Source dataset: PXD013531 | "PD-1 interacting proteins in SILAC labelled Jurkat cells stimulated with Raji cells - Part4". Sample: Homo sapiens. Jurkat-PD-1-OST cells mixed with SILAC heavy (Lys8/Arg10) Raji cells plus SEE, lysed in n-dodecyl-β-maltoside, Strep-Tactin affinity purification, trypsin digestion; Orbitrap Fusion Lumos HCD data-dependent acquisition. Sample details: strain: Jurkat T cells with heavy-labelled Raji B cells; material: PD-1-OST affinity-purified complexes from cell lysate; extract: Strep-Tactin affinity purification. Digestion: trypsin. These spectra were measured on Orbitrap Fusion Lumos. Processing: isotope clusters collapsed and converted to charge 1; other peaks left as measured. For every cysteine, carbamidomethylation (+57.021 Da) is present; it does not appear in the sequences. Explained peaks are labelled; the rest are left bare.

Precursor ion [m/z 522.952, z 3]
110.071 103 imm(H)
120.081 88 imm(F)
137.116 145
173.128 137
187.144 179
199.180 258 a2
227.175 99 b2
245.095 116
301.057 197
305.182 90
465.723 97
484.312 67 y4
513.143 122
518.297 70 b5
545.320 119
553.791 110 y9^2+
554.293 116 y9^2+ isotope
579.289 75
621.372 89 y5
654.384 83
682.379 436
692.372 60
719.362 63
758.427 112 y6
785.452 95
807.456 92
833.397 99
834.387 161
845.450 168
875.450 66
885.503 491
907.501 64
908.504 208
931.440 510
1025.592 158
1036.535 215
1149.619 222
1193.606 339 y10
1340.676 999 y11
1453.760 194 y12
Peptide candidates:
* LLFSGYQHHLSVR(+10) (confidence 0.99)
PTMs: a heavy SILAC label on R13
Chemical formula: C66[13C]6H109N17[15N]4O18
Monoisotopic mass: 1565.8342 Da
Intensity explained: 37%
Protein match: Ceroid-lipofuscinosis neuronal protein 6 (CLN6, Q9NWW5)
Protein positions: 137-149
Order taken from the database: Y6-Q7, L10-R13